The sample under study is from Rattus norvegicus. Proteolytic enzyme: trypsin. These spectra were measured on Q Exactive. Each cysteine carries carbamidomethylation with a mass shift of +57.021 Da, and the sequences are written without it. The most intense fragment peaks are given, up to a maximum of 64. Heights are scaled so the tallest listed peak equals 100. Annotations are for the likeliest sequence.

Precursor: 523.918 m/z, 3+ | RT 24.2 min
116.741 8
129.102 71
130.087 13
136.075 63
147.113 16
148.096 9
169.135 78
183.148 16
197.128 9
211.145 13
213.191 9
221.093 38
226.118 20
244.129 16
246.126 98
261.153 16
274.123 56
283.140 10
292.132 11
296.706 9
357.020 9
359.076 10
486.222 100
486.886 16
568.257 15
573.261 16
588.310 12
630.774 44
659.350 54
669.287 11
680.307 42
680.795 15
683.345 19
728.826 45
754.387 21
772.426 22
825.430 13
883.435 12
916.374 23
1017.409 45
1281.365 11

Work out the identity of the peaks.
147.113 y1, 261.153 y3, 568.257 y5, 916.374 y8, 1017.409 y9, 573.261 y10++, 630.774 y11++, 680.307 y12++, 728.826 y13++, 486.222 y13+++, 211.145 b2, 129.102 y1-H2O, 130.087 y1-NH3, 244.129 y3-NH3, 825.430 b8-NH3, 183.148 a2

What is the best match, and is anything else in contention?
LPVDKTTSCCFGGK
Confidence: very high
Alternative assignments: none in contention